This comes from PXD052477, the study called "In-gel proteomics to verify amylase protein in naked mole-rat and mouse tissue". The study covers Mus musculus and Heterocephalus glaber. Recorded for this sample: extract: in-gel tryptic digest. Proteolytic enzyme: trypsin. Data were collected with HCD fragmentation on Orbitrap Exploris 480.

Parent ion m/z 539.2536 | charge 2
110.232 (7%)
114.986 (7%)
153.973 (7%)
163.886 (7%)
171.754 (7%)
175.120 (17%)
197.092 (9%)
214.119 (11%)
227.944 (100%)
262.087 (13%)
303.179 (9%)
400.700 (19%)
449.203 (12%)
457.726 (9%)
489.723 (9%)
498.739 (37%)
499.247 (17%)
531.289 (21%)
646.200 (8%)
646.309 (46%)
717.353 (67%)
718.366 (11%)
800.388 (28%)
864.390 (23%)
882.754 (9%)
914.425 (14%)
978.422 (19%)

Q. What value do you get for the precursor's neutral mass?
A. 1076.493 Da, which is the difference m/z − 1.00728 multiplied by 2.

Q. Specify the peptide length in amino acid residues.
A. Residues: 9.

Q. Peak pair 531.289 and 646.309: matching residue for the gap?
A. The difference is 115.020, which corresponds to aspartate (D), residue mass 115.027.

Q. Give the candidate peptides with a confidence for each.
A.
- VNM[+15.9949]ADEVQR	0.99

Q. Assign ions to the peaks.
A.
y1+ 175.12
y2+ 303.18
y4+ 531.29
y5+ 646.31
y6+ 717.35
y7+ 864.39
y8+ 978.42
y8++ 489.72
b2+ 214.12
y7-CH4SO+ 800.39
b2-NH3+ 197.09
internal NM[+15.9949] 262.09

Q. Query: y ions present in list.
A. y1, y2, y4, y5, y6, y7 and y8.